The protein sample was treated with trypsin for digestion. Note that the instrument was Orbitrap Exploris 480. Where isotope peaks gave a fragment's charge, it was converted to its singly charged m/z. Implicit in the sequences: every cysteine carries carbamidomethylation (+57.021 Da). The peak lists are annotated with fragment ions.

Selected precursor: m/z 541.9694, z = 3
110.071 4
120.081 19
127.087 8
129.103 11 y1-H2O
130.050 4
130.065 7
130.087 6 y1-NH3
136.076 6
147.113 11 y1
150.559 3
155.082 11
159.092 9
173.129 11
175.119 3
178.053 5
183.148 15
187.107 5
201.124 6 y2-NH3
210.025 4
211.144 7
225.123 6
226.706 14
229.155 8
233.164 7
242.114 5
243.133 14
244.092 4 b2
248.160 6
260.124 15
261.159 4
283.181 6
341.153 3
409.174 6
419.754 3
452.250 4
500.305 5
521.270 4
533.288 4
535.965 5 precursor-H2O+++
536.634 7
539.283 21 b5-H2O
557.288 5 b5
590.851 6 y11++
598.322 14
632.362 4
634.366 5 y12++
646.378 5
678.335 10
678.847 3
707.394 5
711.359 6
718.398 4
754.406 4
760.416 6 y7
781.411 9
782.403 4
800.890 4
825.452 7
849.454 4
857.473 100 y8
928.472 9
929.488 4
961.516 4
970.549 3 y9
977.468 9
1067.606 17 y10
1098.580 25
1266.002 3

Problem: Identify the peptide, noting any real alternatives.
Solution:
#1 QDLSLPIPGKEDLAK (99%)

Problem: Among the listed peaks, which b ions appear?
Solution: b2 and b5.

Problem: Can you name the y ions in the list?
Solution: y1, y7, y8, y9, y10, y11 and y12.